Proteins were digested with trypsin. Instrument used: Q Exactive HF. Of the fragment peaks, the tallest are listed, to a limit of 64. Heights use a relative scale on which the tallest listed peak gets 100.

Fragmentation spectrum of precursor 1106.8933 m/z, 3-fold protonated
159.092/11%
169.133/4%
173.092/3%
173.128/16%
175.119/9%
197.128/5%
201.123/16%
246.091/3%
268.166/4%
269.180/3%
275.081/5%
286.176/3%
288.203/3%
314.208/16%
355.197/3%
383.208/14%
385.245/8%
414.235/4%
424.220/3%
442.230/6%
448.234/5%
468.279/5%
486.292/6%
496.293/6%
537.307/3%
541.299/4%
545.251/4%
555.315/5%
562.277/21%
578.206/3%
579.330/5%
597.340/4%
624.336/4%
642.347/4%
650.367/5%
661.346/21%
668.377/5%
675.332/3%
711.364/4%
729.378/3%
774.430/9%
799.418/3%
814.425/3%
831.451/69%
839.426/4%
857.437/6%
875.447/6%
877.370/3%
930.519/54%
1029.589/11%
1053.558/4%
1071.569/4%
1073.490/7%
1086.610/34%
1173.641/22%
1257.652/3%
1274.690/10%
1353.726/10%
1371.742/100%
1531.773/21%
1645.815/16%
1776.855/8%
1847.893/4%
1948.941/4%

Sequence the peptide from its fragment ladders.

The neutral mass calculated from the precursor m/z 1106.8933 and charge 3+ is 3317.658 Da.

With water plus a proton (19.018) as the starting point, the y ladder from the C-terminus reads:
y1 175.119: +156.101 = R
y2 288.203: +113.084 = L/I
y3 448.234: +160.031 = C(+57.02)
y4 562.277: +114.043 = N
y5 661.346: +99.069 = V
y6 774.430: +113.084 = L/I
y7 831.451: +57.021 = G
y8 930.519: +99.068 = V
y9 1029.589: +99.070 = V
y10 1086.610: +57.021 = G
y11 1173.641: +87.031 = S
y12 1274.690: +101.049 = T
y13 1371.742: +97.052 = P
y14 1531.773: +160.031 = C(+57.02)
y15 1645.815: +114.042 = N
y16 1776.855: +131.040 = M
y17 1847.893: +71.038 = A
y18 1948.941: +101.048 = T
The last y ion falls 1369.72 short of MH+, which corresponds to a gap of unknown composition

b series, N-terminal residue first, counted from a proton (1.007):
b2 201.123: +200.116 = a gap that fits L/I + S, or T + V (order open)
b3 314.208: +113.085 = L/I
b4 385.245: +71.037 = A
b5 486.292: +101.047 = T
b? 875.447: +389.155 = a gap of unknown composition
b? 1071.569: +196.122 = a gap that fits P + V (order open)
b? 1257.652: +186.083 = W

The complement of y 1948.941 lies 113.08 from b 1257.652: L/I

The steps fix <200.116>LAT<389.155><196.122>WLTAMNC(cam)PTSGVVGLVNC(cam)LR, where a mass stands for residues that they leave open. L stands for leucine or isoleucine, which have the same mass.

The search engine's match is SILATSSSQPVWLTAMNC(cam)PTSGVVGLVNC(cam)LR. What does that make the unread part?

SI weighs 200.116, for the gap of 200.116.
SSSQ weighs 389.155, for the gap of 389.155.
PV weighs 196.121, for the gap of 196.122.
Calculated mass 3317.657 Da; observed 3317.658 Da.

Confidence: confident
What each peak is:
immonium W	159.092
int(PV-CO)	169.133
int(AT)	173.092
a2	173.128
y1	175.119
int(PV)	197.128
b2	201.123
int(MN)	246.091
int(LAT-H2O)	268.166
int(NC(cam))	275.081
int(LAT)	286.176
y2	288.203
b3	314.208
int(PVW)	383.208
b4	385.245
int(PTSGV)	442.230
y3	448.234
b5-H2O	468.279
b5	486.292
int(PVWL)	496.293
int(PTSGVV)	541.299
y4-NH3	545.251
b6-H2O	555.315
y4	562.277
int(PVWLT)	597.340
b7-H2O	642.347
y5	661.346
int(PVWLTA)	668.377
b8-H2O	729.378
y6	774.430
y7-NH3	814.425
y7	831.451
b9-H2O	857.437
b9	875.447
y8	930.519
y9	1029.589
b11-H2O	1053.558
b11	1071.569
y10	1086.610
y11	1173.641
b12	1257.652
y12	1274.690
y13	1371.742
y14	1531.773
y15	1645.815
y16	1776.855
y17	1847.893
y18	1948.941